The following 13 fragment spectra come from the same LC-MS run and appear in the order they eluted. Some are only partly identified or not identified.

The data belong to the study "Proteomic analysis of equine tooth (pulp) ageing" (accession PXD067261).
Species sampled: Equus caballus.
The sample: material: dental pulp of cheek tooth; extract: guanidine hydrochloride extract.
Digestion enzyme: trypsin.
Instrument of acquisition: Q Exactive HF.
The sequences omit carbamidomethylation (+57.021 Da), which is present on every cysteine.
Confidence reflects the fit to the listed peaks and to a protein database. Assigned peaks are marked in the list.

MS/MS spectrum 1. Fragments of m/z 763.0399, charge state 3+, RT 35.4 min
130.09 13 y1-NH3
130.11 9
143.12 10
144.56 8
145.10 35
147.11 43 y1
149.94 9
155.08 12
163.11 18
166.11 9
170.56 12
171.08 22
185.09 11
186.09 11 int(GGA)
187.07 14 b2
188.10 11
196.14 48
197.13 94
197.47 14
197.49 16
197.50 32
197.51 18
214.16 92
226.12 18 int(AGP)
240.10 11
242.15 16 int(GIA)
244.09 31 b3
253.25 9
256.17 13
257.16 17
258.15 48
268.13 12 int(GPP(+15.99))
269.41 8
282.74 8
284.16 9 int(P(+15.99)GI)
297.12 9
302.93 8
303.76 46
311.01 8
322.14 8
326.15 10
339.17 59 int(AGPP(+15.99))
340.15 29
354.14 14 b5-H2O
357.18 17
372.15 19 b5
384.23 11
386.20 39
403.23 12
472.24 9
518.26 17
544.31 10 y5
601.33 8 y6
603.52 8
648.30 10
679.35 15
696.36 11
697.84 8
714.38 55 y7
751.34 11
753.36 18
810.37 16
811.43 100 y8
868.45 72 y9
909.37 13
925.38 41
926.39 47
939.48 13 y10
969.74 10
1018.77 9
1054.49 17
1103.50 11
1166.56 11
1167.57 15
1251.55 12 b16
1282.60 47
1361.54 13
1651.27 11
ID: GEGGAP(+15.99)GIAGPP(+15.99)GGSGPAGPP(+15.99)GP(+15.99)QGVK
Confidence: 30%
Other candidates: something unlisted [70%]

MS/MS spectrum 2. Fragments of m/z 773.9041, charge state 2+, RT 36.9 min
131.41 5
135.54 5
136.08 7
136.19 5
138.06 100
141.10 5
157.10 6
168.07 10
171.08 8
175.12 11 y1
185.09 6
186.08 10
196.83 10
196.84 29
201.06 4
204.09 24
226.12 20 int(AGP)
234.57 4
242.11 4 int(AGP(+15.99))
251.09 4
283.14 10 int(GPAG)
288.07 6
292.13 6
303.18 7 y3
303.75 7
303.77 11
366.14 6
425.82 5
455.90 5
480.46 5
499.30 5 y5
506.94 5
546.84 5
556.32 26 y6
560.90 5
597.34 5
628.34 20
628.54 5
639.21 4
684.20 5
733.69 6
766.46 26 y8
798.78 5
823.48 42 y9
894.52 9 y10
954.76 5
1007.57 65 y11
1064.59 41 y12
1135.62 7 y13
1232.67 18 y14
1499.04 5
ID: GEAGPAGP(+15.99)AGPIGPVGAR
Confidence: 90%
Other candidates: none in contention

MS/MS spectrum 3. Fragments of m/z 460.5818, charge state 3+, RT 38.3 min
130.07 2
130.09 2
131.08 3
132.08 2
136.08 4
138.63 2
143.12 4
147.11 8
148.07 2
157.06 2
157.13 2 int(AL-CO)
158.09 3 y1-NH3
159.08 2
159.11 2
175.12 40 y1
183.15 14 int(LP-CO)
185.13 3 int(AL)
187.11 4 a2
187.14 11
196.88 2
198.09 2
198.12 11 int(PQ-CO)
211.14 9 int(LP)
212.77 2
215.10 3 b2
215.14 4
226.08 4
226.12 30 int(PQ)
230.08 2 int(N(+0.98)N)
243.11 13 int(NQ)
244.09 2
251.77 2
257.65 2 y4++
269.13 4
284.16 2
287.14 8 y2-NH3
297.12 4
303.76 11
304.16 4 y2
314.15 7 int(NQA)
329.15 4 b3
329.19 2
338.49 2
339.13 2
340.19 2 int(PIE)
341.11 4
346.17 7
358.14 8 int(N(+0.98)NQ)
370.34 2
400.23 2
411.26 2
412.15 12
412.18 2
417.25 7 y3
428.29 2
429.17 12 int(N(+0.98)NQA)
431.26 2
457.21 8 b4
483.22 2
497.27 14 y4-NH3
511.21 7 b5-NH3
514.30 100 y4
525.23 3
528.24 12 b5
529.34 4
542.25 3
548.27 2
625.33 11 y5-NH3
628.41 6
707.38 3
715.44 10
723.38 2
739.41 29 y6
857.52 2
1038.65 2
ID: VN(+0.98)NQALPQPIER
Confidence: 90%
Other candidates: VNN(+0.98)QALPQPIER [5%]
The fragments leave the site open.

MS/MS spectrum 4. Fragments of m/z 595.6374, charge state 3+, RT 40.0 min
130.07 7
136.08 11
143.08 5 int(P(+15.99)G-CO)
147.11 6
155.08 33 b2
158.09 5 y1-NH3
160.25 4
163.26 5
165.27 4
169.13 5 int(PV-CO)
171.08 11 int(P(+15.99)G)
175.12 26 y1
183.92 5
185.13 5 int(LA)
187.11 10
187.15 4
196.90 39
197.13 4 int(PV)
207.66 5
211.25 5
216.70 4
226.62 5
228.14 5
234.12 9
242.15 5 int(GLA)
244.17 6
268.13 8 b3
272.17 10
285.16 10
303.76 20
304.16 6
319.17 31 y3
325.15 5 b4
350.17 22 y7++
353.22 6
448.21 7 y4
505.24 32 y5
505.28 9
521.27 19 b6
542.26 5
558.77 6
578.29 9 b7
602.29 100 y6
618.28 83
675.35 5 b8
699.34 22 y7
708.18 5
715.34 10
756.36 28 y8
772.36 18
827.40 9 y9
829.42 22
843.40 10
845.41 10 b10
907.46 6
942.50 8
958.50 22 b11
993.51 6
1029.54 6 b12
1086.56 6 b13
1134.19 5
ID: GPP(+15.99)GPVGPP(+15.99)GLAGPPGESGR
Confidence: 65%
Other candidates: something unlisted [35%]

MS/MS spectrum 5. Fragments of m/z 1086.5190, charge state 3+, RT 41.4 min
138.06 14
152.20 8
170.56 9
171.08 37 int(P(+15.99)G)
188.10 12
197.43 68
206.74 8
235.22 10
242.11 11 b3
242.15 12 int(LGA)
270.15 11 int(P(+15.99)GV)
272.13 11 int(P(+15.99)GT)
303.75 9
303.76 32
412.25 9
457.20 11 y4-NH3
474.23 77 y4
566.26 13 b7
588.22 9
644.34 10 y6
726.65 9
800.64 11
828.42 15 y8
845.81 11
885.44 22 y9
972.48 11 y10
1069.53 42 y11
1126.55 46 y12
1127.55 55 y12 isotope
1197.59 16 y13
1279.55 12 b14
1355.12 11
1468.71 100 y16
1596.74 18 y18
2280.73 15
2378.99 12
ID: GPSGPP(+15.99)GP(+15.99)DGNKGEP(+15.99)GVLGAP(+15.99)GTAGPSGPSGLP(+15.99)GER
Confidence: 30%
Other candidates: something unlisted [70%]

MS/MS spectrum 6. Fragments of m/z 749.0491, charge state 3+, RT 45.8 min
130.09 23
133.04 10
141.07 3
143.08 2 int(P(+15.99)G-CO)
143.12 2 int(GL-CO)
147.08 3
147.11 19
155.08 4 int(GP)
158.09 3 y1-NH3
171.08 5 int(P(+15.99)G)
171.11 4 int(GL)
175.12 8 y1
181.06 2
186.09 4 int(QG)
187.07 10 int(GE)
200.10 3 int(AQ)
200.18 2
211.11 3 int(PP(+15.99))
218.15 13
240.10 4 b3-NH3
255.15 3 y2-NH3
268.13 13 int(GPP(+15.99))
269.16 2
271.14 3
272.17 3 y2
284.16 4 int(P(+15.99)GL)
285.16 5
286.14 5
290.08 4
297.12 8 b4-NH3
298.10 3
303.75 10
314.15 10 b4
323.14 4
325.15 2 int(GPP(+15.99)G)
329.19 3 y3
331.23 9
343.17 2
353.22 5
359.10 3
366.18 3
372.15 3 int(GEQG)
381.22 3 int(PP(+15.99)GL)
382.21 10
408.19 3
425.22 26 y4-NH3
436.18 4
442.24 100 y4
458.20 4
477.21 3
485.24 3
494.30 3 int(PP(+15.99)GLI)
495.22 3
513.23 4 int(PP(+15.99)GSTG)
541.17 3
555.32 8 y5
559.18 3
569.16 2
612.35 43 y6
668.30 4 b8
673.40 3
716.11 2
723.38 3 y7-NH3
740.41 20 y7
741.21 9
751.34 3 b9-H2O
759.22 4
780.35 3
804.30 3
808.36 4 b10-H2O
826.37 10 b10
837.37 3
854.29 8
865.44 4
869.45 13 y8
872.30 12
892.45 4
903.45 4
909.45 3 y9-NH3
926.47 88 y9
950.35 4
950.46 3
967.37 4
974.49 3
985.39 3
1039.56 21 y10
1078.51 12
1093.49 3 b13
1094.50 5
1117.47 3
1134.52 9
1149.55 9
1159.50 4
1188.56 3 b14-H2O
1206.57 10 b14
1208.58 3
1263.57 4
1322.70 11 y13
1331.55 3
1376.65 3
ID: GAQGPP(+15.99)GSTGPP(+15.99)GLIGEQGIP(+15.99)GPR
Confidence: 70%
Other candidates: something unlisted [30%]

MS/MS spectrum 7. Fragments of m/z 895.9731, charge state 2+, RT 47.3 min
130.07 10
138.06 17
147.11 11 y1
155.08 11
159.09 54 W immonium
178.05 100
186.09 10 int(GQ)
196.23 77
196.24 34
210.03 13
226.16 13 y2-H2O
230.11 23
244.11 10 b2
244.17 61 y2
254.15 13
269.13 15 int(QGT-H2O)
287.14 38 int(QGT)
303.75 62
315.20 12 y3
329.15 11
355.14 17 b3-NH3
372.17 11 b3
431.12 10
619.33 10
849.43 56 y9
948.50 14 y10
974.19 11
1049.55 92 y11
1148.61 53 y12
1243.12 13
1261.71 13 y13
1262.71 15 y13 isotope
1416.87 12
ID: WGQGTLVTVSSASTTAPK
Confidence: 99%
Other candidates: none in contention

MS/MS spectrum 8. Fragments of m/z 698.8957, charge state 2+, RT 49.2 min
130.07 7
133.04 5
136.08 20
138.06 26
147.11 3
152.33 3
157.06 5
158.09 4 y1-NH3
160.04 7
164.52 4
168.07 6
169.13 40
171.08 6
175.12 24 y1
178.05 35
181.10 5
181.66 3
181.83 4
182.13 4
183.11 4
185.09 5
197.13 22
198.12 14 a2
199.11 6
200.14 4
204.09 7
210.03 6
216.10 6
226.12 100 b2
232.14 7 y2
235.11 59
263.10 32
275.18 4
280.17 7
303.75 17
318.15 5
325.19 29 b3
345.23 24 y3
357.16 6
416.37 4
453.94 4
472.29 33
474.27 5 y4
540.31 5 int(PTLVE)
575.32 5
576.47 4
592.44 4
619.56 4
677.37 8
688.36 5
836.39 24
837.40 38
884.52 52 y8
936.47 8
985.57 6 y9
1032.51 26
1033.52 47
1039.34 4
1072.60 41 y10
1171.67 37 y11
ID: PQVSTPTLVEIGR
Confidence: 99%
Other candidates: none in contention

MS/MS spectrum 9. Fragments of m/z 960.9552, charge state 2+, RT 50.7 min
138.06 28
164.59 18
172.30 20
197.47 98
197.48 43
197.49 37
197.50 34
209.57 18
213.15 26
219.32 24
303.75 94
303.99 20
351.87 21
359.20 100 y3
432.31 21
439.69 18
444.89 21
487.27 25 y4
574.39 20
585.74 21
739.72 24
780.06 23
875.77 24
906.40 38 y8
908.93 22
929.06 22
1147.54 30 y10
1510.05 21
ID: GGGLSSSLDLQGCMAQPSR
Confidence: 55%
Other candidates: something unlisted [45%]

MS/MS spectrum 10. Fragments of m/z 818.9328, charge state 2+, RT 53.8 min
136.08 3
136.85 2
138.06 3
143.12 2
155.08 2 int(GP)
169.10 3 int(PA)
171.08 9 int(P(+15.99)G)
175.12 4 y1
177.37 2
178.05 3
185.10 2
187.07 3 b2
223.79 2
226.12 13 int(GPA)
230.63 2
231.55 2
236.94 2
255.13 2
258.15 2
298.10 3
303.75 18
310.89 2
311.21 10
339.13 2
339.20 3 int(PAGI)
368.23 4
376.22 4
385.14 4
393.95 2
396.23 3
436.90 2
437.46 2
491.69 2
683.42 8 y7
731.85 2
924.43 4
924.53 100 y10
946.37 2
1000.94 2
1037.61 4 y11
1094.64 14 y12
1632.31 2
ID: GEMGPAGIP(+15.99)GAPGLIGAR
Confidence: 40%
Other candidates: something unlisted [60%]

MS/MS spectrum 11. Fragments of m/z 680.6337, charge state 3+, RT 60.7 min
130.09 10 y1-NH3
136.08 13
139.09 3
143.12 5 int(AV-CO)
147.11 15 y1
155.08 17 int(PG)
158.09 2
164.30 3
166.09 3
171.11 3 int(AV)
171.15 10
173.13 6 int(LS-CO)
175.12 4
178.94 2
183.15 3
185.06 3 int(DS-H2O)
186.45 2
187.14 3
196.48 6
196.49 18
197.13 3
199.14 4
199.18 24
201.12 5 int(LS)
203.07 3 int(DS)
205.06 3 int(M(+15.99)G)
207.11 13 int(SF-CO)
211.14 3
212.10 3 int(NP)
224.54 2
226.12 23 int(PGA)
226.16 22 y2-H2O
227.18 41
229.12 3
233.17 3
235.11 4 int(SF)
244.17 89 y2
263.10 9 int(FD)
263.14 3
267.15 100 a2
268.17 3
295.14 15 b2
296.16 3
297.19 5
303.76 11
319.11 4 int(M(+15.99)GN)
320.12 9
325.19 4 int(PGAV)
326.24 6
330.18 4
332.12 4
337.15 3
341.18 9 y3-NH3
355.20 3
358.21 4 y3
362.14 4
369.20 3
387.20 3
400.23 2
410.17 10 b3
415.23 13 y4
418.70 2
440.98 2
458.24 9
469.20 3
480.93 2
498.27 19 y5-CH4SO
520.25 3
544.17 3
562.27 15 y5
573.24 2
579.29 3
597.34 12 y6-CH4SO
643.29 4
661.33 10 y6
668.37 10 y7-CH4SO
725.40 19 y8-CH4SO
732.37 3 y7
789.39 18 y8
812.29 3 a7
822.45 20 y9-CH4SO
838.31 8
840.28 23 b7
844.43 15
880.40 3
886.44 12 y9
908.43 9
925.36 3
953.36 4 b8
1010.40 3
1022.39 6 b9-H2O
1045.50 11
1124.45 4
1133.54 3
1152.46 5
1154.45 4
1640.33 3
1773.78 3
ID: FFDSFGDLSNPGAVM(+15.99)GNPK with an aluminium ion in place of three protons (+23.958 Da); the site is not settled
Confidence: 90%
Other candidates: none in contention

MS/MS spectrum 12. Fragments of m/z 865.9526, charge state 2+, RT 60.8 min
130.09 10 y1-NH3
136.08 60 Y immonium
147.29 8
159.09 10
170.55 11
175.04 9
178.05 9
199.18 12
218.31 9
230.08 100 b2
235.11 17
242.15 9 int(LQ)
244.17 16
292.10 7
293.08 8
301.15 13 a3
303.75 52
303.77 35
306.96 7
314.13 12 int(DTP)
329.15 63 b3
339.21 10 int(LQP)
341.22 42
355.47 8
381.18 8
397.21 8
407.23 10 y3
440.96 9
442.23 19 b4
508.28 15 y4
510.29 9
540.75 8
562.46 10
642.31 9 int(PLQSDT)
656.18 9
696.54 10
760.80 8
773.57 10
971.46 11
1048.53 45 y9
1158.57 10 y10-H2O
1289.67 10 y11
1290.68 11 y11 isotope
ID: N(+0.98)NVILQPLQSDTPYK
Confidence: 50%
Other candidates: NN(+0.98)VILQPLQSDTPYK [35%]; something unlisted [15%]
The fragments leave the site open.

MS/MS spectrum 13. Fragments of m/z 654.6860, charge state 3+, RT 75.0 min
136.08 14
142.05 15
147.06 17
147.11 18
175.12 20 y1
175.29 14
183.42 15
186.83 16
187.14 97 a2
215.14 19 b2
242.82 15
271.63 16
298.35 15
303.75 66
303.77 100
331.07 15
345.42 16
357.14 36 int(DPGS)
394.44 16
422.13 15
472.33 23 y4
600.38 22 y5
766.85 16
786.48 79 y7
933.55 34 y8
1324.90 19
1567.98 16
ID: TLSAADPGSDLFSVQALLR with an M+1 precursor
Confidence: 90%
Other candidates: none in contention